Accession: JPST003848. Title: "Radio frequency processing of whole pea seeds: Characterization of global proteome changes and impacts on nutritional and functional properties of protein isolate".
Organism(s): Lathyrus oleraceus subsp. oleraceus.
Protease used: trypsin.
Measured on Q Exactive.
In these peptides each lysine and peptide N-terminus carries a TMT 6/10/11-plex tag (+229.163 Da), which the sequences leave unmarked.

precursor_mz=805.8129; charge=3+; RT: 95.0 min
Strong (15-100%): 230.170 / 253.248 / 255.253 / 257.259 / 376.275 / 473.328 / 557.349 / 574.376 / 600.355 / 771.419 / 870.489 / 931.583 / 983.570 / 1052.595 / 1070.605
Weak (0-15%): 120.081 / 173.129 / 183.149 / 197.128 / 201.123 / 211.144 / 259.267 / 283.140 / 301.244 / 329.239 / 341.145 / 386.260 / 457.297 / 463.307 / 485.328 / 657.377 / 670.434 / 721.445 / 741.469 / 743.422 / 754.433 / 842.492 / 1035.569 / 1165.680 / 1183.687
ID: VGVDGNVISIITSPLFTPK
ID confidence: 99%
Mods: only the fixed ones; Elemental formula: C106[13C]8H189N23[15N]2O31; Precursor mass error: -0.9 ppm; Matched intensity: 77%; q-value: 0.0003; Neutral mass: 2414.417 Da; Stretches of unproven order: I11-S13, P14-L15
Fragment matches:
b6	771.42
y2	473.33
b7	870.49
intact tag	230.17
b9-H2O	1052.60
y1	376.28
b4	600.36
b9	1070.61
y3	574.38
y3-NH3	557.35
y6	931.58
b8	983.57
a7	842.49
F immonium	120.08
int(PL-CO)	183.15
b3	485.33
b5	657.38
int(PL)	211.14
y4	721.45
b1	329.24
a6	743.42
int(IS)	201.12
b2	386.26
int(IS-CO)	173.13
b10-H2O	1165.68
a1	301.24
b10	1183.69